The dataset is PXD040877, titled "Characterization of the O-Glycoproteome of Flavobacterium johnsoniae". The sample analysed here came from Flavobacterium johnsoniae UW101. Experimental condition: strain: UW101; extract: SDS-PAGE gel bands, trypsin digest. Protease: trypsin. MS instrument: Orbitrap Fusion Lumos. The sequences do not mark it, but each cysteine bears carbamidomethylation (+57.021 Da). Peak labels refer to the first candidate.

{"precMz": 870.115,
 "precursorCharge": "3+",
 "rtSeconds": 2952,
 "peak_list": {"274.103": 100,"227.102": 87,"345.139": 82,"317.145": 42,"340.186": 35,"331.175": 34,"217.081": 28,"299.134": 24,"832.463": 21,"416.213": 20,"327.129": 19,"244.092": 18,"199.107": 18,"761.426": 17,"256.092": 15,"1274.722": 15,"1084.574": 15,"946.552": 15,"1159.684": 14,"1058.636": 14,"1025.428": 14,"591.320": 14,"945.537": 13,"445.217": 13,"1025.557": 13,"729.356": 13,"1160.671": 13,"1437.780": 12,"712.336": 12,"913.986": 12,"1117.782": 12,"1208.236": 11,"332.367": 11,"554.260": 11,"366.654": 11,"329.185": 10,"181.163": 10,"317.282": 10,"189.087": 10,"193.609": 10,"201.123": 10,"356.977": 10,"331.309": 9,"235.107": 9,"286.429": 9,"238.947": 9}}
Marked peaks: 591.32 = y4, 761.43 = y6 +GI, 832.46 = y7 +A, 945.54 = y8 +L, 1058.64 = y9 +L, 1159.68 = y10 +T, 217.08 = b2 +TD, 274.10 = b3 +G, 345.14 = b4 +A, 331.18 = y2-18, 445.22 = y3-18, 1025.56 = y18-18^2, 256.09 = b3-18, 327.13 = b4-18, 189.09 = a2, 317.15 = a4, 244.09 = int(DGA), 340.19 = int(PEI)
Leading candidate: TDGAVPEIFGANYNTLLAGIKNW(+15.99)K
Certainty: tentative, 40%